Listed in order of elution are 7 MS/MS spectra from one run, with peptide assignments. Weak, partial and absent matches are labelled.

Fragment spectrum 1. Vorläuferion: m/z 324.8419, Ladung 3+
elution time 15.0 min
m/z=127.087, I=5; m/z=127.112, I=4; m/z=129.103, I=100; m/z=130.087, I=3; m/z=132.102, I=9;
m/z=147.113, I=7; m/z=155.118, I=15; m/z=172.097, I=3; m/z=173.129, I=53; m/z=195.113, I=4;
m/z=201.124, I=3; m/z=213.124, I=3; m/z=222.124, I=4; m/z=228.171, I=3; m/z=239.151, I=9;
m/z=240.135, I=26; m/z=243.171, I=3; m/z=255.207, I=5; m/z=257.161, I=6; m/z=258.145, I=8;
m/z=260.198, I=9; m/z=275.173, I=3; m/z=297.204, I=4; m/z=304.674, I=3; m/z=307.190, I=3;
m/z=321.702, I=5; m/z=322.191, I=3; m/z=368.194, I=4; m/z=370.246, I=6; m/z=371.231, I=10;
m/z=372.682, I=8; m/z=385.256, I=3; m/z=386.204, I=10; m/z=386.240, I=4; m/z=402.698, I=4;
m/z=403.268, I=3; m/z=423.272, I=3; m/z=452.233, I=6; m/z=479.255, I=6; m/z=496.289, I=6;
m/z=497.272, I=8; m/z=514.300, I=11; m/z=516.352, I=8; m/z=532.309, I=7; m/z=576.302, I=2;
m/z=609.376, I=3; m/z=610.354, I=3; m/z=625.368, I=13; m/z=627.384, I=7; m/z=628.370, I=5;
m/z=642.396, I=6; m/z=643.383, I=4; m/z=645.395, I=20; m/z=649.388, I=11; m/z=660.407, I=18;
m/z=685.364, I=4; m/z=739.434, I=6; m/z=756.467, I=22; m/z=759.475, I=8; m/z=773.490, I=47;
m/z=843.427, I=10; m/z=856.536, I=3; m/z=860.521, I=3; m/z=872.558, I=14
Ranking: none found

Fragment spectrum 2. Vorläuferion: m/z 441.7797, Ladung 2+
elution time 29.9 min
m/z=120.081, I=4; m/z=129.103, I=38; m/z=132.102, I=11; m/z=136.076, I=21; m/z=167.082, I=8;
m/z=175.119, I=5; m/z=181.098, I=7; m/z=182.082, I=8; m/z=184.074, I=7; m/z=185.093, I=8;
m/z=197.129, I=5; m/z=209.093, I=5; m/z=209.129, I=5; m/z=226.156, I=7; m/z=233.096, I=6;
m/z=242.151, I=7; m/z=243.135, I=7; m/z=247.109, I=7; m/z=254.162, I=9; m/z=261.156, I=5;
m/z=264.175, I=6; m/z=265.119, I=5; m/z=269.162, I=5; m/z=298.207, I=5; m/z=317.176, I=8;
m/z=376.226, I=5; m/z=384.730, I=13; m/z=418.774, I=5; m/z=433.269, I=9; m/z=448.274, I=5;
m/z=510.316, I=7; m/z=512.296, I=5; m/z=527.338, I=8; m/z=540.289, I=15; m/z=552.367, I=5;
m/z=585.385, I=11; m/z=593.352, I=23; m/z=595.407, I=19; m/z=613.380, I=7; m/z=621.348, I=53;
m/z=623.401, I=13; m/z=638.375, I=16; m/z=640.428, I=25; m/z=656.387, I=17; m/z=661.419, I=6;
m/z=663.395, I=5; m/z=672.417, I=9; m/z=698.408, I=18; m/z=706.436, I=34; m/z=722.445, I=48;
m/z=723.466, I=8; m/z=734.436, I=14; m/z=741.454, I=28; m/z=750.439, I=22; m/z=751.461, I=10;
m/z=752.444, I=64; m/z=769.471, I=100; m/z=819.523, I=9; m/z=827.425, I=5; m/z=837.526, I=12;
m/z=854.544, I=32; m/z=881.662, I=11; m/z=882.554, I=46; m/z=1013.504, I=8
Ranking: {"LPRKGAQL": 0.95}
Calculated mass: 881.5447 Da
Precursor error: +0.2 ppm
Protein match: Small ribosomal subunit protein mS38 (AURKAIP1, Q9NWT8)
Taxon: Homo sapiens
Fragment ions:
| m/z | ion |
|---|---|
| 132.10 | y1 +L |
| 672.42 | y6 |
| 769.47 | y7 +P |
| 552.37 | b5 |
| 623.40 | b6 +A |
| 751.46 | b7 +Q |
| 242.15 | y2-H2O |
| 243.14 | y2-NH3 |
| 752.44 | y7-NH3 |
| 734.44 | b7-NH3 |
| 595.41 | a6 |
| 723.47 | a7 |
| 433.27 | precursor-NH3^2 |
| 882.55 | precursor |
| 510.32 | int(PRKGA) |
| 638.38 | int(PRKGAQ) |

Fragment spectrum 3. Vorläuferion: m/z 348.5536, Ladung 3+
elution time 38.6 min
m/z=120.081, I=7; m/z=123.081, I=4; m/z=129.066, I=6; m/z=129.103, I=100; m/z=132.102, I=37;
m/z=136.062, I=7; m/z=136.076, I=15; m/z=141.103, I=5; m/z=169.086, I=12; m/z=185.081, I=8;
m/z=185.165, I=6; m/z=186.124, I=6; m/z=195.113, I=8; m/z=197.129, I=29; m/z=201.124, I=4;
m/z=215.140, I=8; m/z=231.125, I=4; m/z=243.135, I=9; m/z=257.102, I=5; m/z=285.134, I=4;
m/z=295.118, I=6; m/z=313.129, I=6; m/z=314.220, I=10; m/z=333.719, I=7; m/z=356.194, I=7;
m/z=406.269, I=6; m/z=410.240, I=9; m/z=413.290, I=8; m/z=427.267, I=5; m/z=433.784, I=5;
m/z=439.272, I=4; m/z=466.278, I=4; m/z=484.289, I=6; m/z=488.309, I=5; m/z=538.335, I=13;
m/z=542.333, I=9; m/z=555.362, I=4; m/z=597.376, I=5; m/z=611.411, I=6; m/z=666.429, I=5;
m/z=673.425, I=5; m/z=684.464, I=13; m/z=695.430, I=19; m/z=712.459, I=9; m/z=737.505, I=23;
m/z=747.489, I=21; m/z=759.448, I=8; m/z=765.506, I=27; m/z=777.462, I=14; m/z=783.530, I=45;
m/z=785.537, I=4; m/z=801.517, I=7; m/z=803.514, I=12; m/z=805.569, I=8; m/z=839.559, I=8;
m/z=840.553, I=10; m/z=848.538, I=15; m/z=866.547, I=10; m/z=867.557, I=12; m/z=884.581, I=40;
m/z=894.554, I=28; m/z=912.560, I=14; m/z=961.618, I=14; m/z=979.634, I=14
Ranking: unknown

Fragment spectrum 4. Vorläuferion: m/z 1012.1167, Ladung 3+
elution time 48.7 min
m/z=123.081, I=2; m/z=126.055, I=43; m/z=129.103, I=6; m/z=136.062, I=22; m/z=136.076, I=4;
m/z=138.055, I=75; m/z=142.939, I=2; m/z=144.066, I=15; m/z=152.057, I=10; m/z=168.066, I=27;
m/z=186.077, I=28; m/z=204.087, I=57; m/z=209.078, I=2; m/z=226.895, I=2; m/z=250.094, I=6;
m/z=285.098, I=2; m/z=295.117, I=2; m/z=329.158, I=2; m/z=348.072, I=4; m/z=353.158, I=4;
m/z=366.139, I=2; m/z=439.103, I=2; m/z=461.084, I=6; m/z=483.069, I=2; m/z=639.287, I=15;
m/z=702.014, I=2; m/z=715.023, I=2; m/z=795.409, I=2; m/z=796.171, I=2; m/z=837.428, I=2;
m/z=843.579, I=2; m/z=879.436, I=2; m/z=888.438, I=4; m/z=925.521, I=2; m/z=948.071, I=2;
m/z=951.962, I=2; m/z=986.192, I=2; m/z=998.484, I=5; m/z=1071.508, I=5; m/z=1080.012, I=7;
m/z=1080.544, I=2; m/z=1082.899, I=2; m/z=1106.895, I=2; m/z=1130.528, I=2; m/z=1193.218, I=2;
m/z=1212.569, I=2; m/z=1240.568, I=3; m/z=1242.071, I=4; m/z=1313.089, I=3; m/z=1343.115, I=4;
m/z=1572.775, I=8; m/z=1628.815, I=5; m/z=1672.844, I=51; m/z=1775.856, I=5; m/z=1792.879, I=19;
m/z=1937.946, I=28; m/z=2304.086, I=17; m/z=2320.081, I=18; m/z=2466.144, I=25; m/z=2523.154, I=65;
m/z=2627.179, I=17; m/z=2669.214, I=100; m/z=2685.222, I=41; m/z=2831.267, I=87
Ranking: no peptide assigned

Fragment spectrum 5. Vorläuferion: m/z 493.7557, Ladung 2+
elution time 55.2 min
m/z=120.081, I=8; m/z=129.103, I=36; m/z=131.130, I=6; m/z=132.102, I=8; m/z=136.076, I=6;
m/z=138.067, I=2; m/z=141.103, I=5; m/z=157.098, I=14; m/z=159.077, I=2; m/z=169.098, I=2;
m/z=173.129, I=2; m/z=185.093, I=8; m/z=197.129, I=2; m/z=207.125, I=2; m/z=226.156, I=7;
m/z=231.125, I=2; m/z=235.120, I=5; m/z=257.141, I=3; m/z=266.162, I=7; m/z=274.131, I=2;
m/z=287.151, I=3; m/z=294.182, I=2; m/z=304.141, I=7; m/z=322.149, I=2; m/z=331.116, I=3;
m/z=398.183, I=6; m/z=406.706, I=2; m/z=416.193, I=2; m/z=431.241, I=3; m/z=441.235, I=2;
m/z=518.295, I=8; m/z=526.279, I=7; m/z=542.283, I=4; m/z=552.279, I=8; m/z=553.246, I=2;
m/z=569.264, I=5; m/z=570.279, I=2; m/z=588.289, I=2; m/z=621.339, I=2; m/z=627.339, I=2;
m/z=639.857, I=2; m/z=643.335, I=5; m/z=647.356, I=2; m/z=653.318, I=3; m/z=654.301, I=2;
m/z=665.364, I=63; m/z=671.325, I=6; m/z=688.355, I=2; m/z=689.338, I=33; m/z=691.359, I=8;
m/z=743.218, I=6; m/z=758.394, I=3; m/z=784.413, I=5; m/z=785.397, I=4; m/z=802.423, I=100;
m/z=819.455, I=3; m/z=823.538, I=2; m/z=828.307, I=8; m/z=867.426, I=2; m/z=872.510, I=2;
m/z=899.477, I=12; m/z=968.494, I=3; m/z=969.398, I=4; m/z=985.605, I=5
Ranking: {"SPHFRETL": 0.95}
Calculated mass: 985.4981 Da
Precursor error: -1.3 ppm
Protein match: Rho GTPase-activating protein 26 (ARHGAP26, Q9UNA1)
Taxon: Homo sapiens
Fragment ions:
| m/z | ion |
|---|---|
| 132.10 | y1 +L |
| 518.30 | y4 +RET |
| 665.36 | y5 +F |
| 802.42 | y6 +H |
| 899.48 | y7 +P |
| 185.09 | b2 +SP |
| 322.15 | b3 +H |
| 647.36 | y5-H2O |
| 784.41 | y6-H2O |
| 785.40 | y6-NH3 |
| 441.24 | y7-H2O^2 |
| 304.14 | b3-H2O |
| 157.10 | a2 |
| 207.13 | int(PH-CO) |
| 235.12 | int(PH) |
| 570.28 | int(HFRE) |
| 120.08 | imm F |

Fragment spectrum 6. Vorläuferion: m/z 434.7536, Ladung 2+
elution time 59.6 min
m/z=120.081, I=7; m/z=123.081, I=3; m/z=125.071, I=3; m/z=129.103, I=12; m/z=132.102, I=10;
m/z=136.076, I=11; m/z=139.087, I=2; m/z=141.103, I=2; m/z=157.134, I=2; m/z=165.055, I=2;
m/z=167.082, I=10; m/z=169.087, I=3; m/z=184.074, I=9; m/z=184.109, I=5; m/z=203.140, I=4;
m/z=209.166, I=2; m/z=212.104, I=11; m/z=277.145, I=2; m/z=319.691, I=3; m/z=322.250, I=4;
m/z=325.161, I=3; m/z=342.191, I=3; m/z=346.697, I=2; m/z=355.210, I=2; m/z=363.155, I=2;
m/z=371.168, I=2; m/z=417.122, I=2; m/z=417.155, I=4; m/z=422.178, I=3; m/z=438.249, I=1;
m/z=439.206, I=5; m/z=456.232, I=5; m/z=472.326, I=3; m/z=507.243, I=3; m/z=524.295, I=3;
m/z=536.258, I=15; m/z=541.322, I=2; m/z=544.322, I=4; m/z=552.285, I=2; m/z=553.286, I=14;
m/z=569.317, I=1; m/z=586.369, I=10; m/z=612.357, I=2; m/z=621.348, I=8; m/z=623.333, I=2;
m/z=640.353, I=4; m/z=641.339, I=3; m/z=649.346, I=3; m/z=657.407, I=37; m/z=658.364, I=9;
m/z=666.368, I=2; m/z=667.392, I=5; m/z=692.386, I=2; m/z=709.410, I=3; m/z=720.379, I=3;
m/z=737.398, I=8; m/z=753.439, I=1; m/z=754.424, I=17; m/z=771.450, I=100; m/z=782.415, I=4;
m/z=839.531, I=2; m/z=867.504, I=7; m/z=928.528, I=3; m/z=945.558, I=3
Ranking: {"PNANRIAL": 0.98}
Calculated mass: 867.4926 Da
Precursor error: -0.0 ppm
Protein match: Galectin-3 (LGALS3, P17931)
Taxon: Homo sapiens
Fragment ions:
| m/z | ion |
|---|---|
| 132.10 | y1 +L |
| 203.14 | y2 +A |
| 472.33 | y4 +RI |
| 586.37 | y5 +N |
| 657.41 | y6 +A |
| 771.45 | y7 +N |
| 212.10 | b2 +PN |
| 553.29 | b5 +ANR |
| 277.15 | b5^2 |
| 666.37 | b6 +I |
| 754.42 | y7-NH3 |
| 536.26 | b5-NH3 |
| 649.35 | b6-NH3 |
| 720.38 | b7-NH3 |
| 184.11 | a2 |
| 342.19 | int(ANR) |
| 456.23 | int(NANR) |

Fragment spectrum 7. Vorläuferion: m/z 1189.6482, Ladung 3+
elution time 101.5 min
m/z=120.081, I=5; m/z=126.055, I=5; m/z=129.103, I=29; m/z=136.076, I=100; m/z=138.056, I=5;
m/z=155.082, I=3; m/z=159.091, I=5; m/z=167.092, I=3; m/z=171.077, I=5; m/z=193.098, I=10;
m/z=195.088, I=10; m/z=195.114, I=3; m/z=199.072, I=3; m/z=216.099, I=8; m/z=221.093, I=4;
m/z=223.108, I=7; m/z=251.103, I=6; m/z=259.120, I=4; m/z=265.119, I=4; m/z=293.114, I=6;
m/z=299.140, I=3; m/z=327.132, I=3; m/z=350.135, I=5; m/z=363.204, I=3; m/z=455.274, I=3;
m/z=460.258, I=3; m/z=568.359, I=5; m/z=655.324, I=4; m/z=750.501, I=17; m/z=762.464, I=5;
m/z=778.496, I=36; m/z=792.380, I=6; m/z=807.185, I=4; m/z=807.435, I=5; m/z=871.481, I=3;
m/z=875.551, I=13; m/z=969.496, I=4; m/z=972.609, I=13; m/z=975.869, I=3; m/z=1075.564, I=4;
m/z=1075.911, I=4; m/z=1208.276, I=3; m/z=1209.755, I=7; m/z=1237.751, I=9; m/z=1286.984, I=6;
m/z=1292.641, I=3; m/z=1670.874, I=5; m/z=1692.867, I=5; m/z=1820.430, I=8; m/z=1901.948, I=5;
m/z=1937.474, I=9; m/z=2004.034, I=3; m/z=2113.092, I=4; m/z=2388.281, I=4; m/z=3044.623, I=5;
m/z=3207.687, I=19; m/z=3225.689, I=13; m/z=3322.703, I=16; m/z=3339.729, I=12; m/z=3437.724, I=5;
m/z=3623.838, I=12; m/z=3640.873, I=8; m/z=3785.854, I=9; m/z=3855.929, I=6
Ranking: unassigned

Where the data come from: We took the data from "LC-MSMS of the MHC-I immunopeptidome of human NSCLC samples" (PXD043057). The biological source of the sample is Homo sapiens. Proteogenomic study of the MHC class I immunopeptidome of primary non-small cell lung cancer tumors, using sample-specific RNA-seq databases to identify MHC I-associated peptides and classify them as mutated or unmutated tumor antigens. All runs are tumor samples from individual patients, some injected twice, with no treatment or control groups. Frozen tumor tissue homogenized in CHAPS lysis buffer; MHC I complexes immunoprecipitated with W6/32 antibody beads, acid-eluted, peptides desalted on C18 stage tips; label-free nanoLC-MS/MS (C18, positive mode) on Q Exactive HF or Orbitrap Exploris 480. Sample conditions: material: lung tumor tissue; clinical group: non-small cell lung carcinoma; extract: MHC class I immunoprecipitation (W6/32), eluted peptides. Take into account that no protease digestion was applied to these peptides.